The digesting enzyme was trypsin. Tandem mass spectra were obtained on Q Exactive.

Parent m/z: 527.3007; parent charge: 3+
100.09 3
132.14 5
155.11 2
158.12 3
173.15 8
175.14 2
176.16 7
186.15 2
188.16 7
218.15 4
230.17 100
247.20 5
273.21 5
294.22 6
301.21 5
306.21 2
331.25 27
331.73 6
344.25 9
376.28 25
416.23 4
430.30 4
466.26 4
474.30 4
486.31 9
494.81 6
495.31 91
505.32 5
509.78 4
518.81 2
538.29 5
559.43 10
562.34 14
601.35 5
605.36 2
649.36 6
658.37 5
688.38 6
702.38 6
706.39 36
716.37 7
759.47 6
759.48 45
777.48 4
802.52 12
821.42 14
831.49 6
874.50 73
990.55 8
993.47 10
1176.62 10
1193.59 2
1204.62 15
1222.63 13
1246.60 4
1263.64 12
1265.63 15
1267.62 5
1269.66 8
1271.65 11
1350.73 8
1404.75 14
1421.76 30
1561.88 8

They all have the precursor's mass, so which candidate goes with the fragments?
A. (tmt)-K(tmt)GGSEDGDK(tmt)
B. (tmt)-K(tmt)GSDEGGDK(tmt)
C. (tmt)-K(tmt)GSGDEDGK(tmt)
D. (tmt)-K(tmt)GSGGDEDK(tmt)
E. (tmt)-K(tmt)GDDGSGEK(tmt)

It's E: (tmt)-K(tmt)GDDGSGEK(tmt). Matches among the b and y ions: 4 for A, 5 for B, 4 for C, 4 for D and 14 for E.

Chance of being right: 0.99
Labelled peaks: tag ion 230.17, b4 874.50, b3 759.48, y5 706.39, y1 376.28, b8 1204.62, y6 821.42, y3 562.34, a8 1176.62, y8 993.47, a1 559.43, y5-H2O 688.38, b1(2+) 294.22, y4 649.36, y2 505.32, b7(2+) 538.29, b5(2+) 466.26, b6(2+) 509.78